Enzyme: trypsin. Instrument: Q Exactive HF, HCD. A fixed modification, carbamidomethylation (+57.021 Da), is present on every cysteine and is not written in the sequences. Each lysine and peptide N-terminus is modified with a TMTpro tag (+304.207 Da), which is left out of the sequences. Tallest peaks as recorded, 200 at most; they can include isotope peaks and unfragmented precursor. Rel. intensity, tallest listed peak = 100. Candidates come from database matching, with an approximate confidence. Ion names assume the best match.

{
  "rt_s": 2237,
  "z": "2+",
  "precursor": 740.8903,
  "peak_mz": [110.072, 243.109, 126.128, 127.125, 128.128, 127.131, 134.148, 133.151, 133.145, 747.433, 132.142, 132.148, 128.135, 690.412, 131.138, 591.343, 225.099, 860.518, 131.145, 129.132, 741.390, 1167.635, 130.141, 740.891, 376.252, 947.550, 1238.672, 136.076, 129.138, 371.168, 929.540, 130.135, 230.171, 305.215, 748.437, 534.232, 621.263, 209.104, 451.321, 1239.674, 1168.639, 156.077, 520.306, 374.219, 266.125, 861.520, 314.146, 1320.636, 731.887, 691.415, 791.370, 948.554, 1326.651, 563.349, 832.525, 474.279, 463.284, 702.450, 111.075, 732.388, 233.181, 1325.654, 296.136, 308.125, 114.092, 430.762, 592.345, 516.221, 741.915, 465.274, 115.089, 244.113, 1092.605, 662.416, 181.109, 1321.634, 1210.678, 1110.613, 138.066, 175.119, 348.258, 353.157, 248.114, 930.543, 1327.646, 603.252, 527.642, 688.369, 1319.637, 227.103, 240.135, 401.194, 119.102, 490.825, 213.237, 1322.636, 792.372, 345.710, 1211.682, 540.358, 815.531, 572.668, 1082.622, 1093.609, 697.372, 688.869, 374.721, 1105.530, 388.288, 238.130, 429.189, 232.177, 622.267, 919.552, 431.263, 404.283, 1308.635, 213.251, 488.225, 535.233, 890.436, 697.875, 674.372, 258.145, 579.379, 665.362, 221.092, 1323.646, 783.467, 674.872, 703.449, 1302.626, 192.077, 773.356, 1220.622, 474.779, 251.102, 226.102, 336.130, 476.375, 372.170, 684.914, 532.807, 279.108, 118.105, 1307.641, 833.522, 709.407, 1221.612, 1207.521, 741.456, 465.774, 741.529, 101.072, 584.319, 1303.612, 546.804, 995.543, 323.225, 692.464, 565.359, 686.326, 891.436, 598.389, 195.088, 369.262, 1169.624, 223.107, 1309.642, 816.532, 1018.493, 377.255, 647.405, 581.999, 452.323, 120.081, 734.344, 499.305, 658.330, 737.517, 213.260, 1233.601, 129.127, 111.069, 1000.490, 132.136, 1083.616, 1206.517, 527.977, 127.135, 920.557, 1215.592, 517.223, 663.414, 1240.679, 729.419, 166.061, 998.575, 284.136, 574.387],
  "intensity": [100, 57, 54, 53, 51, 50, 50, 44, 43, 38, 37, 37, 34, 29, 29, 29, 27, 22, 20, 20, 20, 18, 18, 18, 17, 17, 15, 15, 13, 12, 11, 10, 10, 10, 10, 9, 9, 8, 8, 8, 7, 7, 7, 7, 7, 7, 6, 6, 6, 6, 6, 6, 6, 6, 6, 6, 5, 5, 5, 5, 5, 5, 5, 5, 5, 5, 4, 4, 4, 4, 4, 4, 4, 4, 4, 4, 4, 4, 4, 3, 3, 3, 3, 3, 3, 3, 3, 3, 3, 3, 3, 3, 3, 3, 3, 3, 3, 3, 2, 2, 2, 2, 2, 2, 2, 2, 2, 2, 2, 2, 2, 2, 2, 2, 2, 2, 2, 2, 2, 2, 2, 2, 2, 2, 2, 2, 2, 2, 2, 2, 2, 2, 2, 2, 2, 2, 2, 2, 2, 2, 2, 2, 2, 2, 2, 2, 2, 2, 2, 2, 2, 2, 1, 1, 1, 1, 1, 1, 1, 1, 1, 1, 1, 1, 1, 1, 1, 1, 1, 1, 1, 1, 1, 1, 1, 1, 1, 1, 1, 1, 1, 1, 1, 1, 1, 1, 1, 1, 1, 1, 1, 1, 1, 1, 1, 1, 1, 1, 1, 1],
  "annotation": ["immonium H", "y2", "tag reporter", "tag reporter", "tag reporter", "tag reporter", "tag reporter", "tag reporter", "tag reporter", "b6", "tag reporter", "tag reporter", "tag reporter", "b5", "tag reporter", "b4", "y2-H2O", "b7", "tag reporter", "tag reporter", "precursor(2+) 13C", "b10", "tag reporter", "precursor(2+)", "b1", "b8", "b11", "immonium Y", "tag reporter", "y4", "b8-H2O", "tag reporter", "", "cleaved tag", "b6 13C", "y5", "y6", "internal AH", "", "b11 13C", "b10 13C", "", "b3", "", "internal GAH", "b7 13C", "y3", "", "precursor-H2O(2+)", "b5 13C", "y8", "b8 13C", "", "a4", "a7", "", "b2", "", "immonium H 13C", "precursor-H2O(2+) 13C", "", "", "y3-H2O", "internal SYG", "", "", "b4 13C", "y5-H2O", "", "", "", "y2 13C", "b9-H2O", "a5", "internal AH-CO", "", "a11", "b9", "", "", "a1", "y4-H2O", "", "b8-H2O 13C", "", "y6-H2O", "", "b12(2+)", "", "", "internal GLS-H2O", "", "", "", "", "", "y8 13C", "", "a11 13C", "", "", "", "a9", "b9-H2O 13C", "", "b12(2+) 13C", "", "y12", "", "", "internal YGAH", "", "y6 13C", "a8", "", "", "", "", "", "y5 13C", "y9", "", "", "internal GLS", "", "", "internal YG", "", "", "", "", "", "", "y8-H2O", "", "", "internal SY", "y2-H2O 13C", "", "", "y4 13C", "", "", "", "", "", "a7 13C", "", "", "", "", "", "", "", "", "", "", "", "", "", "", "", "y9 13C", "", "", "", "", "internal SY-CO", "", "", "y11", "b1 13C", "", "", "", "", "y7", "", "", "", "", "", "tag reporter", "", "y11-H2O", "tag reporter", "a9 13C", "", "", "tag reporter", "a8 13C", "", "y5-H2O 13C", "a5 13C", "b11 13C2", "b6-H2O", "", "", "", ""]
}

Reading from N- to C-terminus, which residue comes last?
Serine, written S.

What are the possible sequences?
ASGAVGLSYGAHS
Est. probability: 99%
Other contenders: -

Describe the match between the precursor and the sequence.
Compared with the calculated m/z (740.8894), the error amounts to +1.2 ppm.

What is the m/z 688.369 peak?
m/z 688.369 corresponds to b12(2+), i.e. the first 12 residues (ASGAVGLSYGAH), charge 2+.